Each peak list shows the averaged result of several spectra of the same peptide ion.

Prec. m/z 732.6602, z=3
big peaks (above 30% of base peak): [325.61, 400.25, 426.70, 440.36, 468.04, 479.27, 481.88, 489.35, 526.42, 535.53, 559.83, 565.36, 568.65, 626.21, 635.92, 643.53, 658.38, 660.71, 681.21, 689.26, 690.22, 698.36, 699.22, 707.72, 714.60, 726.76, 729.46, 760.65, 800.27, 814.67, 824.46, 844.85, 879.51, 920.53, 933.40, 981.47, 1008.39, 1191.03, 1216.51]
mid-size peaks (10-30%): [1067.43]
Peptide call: Q(-17.03)SGTRHTQTSSGGQAASSHEQA (prob. 90%)
Modified residues: cyclisation to pyroglutamate on Q1; Explained intensity: 31%; Backbone bonds with an ion: 7 of 21; Residues whose order the peaks leave open: Q1-T4, R5-Q8, S11-Q14, S17-A22
Annotated peaks: y6 658.38; y7 729.46; y8 800.27; y12²⁺ 565.36; y13 1216.51; y18²⁺ 920.53; b8 879.51; b8²⁺ 440.36; b10 1067.43; b14²⁺ 699.22; precursor-H2O³⁺ 726.76

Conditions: In terms of species, the sample is from Escherichia coli. Precursors were fragmented using HCD. Fragment tolerance: 0.5 m/z.